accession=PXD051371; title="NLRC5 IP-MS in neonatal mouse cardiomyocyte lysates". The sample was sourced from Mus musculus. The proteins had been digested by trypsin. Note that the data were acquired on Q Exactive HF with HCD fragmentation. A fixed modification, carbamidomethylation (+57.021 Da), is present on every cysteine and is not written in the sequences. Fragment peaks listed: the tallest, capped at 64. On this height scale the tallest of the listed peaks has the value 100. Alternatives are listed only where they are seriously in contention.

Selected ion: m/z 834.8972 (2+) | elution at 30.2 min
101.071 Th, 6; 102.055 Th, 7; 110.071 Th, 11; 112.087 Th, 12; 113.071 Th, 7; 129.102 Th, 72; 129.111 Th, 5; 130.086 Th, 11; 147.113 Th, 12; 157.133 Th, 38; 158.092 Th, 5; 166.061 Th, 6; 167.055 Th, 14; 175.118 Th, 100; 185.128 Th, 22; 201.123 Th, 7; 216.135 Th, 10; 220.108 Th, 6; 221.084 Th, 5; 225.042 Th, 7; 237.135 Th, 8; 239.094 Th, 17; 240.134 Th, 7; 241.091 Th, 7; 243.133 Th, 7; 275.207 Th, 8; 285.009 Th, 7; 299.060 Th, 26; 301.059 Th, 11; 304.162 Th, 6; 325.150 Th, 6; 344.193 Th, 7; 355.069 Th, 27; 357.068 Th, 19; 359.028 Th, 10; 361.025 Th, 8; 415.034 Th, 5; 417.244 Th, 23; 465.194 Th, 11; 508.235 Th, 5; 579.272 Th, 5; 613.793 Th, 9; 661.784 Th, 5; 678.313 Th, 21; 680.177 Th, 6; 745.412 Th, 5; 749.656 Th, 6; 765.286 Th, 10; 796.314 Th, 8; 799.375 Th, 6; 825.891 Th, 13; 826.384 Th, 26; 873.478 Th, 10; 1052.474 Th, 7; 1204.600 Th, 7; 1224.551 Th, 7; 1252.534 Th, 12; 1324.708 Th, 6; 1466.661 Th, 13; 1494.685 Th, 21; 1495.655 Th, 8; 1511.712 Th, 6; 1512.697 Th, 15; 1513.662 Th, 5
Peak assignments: y1 +R = 175.118 | y2 +E = 304.162 | y3 +L = 417.244 | y6 +KAE = 745.412 | y7 +Q = 873.478 | y10 +AME = 1204.600 | y13²⁺ +LE(+21.98)E = 799.375 | b2 +AL = 185.128 | b4 +E(+21.98)E = 465.194 | b7 +AME = 796.314 | b9 +QK = 1052.474 | b11 +AE = 1252.534 | b13 +LE = 1494.685 | y1-NH3 = 158.092 | y12-H2O = 1466.661 | a2 = 157.133 | a11 = 1224.551 | parent-H2O²⁺ = 825.891 | parent-NH3²⁺ = 826.384 | EL internal = 243.133 | Imm-Q = 101.071 | Imm-E = 102.055 | Imm-R-NH3 = 112.087
Call: ALEEAMEQKAELER with a sodium ion in place of a proton (+21.982 Da); the site is not settled
Conf.: probable, 90%
From protein: Myosin-9 (Myh9, Q8VDD5); Position in protein: 1484-1497; Neutral mass: 1667.780 Da